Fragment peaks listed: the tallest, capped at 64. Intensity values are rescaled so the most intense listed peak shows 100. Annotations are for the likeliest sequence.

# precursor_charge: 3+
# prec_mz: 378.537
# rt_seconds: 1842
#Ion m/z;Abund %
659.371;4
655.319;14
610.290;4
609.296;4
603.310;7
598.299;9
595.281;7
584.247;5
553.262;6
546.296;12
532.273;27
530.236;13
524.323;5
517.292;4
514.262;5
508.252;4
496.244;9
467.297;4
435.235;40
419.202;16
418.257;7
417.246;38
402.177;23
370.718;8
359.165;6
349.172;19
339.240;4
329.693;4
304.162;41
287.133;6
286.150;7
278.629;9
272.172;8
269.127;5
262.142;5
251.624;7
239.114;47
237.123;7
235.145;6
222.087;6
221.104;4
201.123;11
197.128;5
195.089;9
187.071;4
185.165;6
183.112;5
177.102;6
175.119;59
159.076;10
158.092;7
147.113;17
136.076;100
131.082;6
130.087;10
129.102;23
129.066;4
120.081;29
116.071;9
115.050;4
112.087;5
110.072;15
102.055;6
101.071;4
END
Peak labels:
- y1 +K, 147.113
- y2 +D, 262.142
- y3 +S, 349.172
- y4 +F, 496.244
- y5 +G, 553.262
- y6 +G, 610.290
- b3 +KPI, 339.240
- b5 +AG, 467.297
- b6 +G, 524.323
- y1-H2O, 129.102
- y1-NH3, 130.087
- b4-NH3^2, 197.128
- imm(F), 120.081
Interpretation: KPIAGGGGFSDK [90%]
Molecular formula: C50H80N14O16
Theoretical neutral mass: 1132.5877 Da
Share of listed intensity explained: 17%
Bond coverage: 8 of 11
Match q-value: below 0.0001
Source protein: CD99 antigen-like protein 2 (CD99L2, Q8TCZ2)
Position in protein: 137-148
Precursor neutral mass: 1132.589 Da
Probable second peptide in the scan: THYQADIER (3+), giving y1 175.119, b2 239.114, y2 304.162, b3 402.177, y3 417.246, b4 530.236, y4 532.273, y5 603.310

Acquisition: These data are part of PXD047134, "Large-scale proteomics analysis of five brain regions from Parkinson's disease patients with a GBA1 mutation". Sampled organism(s): Homo sapiens. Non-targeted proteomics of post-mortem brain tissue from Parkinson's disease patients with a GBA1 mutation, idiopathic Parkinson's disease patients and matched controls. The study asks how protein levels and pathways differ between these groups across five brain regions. Protease for the digest: trypsin. Precursors were fragmented using HCD; instrument: Q Exactive HF.